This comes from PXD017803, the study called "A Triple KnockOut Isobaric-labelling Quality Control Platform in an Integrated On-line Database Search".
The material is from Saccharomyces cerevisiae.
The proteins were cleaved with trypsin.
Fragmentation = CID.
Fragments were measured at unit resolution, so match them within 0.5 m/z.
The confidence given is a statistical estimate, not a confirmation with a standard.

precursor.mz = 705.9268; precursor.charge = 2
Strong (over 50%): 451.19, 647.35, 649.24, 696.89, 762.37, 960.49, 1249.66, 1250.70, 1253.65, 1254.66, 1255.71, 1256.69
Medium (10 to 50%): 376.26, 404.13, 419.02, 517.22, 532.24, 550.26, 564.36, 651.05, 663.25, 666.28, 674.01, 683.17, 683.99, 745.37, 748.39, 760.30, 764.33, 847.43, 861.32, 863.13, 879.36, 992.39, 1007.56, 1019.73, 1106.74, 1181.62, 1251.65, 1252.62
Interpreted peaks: 451.19 [y1 +K[iTRAQ8plex]], 550.26 [y2 +V], 649.24 [y3 +V], 764.33 [y4 +D], 879.36 [y5 +D], 992.39 [y6 +L], 419.02 [b1 +[iTRAQ8plex]-N], 532.24 [b2 +L], 647.35 [b3 +D], 762.37 [b4 +D], 861.32 [b5 +V], 960.49 [b6 +V], 745.37 [b4-NH3], 696.89 [prec-H2O²⁺]
Putative IDs:
1. [iTRAQ8plex]-NLDDVVK[iTRAQ8plex], probability 99%
Molecular formula: C48[13C]14H107N15[15N]2O19
Calculated monoisotopic mass: 1409.8340 Da
Precursor mass error: +3.6 ppm
Bonds covered: 6 of 6
From protein: Exportin-1 (CRM1, P30822)
Species: Saccharomyces cerevisiae
Residues the ladder does not order: none